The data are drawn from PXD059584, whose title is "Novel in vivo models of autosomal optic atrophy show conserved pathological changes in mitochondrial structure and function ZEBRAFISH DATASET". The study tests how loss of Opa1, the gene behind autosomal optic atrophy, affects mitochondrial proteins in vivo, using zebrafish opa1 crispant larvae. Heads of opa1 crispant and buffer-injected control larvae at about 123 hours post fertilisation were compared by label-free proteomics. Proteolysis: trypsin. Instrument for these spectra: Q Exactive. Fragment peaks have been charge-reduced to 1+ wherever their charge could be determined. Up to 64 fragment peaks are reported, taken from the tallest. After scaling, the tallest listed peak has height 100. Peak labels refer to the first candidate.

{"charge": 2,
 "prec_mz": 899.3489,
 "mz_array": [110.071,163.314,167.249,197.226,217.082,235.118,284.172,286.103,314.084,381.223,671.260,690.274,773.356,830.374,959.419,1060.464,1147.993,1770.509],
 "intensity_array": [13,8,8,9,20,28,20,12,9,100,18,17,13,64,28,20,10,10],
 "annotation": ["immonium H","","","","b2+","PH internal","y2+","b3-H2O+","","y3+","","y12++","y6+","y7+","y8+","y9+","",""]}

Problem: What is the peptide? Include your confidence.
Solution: TDSDGM(+15.99)DTEGYNDPHK
Conf.: very strong, 99%

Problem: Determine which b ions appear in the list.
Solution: b2.

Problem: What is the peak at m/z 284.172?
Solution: The peak at m/z 284.172 comes from y2+, that is, the last 2 residues (HK), charge 1+.

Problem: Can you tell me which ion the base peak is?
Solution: The peak at m/z 381.223 is the ion y3+, which here means the last 3 residues (PHK), charge 1+.